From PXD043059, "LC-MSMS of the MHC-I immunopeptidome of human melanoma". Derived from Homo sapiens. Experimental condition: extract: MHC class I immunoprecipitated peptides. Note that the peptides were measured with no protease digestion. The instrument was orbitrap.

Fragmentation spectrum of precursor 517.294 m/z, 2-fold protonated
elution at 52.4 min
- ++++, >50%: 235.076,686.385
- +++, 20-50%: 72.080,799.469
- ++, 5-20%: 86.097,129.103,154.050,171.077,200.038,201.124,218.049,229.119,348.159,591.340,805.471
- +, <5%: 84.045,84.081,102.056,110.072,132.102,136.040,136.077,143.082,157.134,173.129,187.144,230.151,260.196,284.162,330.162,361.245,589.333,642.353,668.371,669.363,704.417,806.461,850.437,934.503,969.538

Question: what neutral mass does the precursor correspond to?
Applying (m/z − 1.00728) × 2 yields 1032.573 Da.

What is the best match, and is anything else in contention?
VETLTETKI - firm

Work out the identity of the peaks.
V immonium 72.080, E-H2O immonium 84.045, K-NH3 immonium 84.081, L/I immonium 86.097, E immonium 102.056, y(1) 132.102, a(2) 201.124, b(2) 229.119, y(2) 260.196, b(3) 330.162, y(3) 361.245, y(5) 591.340, y(6) 704.417, y(7) 805.471, y(8) 934.503

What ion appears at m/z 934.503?
The ion y(8) gives the peak at m/z 934.503; it corresponds to the last 8 residues (ETLTETKI), charge 1+.

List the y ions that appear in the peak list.
y1, y2, y3, y5, y6, y7 and y8.

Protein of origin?
ATP-dependent RNA helicase DDX24 (DDX24, Q9GZR7), residues 560 to 568.